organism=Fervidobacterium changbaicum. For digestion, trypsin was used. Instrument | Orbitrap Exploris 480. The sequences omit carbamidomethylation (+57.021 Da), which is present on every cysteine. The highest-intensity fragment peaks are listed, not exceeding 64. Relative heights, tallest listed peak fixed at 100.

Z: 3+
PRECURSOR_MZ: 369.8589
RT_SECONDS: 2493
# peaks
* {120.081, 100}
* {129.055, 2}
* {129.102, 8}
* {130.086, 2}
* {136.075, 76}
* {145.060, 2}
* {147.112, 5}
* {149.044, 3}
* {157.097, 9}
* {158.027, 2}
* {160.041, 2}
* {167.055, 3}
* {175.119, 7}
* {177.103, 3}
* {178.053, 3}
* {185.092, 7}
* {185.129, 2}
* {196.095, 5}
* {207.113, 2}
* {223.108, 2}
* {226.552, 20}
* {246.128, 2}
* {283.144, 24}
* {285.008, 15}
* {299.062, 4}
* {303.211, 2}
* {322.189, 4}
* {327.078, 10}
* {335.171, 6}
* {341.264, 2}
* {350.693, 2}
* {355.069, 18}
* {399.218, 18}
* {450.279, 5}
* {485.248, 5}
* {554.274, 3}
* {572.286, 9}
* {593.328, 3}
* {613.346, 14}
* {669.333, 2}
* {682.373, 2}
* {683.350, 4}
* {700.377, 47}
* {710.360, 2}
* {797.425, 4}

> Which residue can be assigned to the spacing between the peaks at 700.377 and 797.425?
It works out to 97.048, which fits proline (P) (residue mass 97.053).

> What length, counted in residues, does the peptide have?
The peptide is 8 residues long.

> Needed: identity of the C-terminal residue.
Lysine [K].

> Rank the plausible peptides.
FYPSYFRK
P(correct): 99%
Other contenders: -

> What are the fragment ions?
120.081 immonium F
129.102 y(1)-H2O
130.086 y(1)-NH3
136.075 immonium Y
147.112 y(1)
157.097 internal PS-CO
185.092 internal PS
283.144 a(2)
303.211 y(2)
350.693 y(5)++
399.218 y(6)++
450.279 y(3)
554.274 internal SYFR
613.346 y(4)
682.373 y(5)-H2O
683.350 y(5)-NH3
700.377 y(5)
797.425 y(6)